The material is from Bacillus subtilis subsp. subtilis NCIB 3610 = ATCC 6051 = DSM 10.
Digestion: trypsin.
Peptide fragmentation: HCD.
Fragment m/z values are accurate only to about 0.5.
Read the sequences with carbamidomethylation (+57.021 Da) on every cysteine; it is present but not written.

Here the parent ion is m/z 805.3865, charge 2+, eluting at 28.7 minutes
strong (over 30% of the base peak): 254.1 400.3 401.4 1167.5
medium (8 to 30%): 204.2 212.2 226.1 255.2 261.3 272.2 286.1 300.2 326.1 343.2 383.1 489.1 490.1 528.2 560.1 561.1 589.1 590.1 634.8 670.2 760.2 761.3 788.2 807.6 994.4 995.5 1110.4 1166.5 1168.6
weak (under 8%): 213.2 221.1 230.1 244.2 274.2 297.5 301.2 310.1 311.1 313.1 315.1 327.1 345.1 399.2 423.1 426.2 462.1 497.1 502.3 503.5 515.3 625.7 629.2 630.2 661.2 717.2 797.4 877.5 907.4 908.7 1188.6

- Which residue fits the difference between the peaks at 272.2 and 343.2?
  Observed difference: 71.0. Matching residue: alanine (A). Residue mass: 71.0.

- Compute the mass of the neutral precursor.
  The expression (m/z − 1.00728) × 2 evaluates to 1608.758 Da.

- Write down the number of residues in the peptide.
  Residues: 15.

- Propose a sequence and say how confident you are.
  GTIATGDSFMNDPKR
Certainty: 0.99

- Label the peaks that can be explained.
  * 400.3 = y3
* 515.3 = y4
* 629.2 = y5
* 760.2 = y6
* 907.4 = y7
* 994.4 = y8
* 1166.5 = y10
* 272.2 = b3
* 343.2 = b4
* 286.1 = y2-NH3
* 254.1 = b3-H2O
* 426.2 = b5-H2O
* 244.2 = a3
* 315.1 = a4
* 401.4 = y3 isotope

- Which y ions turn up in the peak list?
  y3, y4, y5, y6, y7, y8 and y10.

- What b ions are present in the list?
  b3 and b4.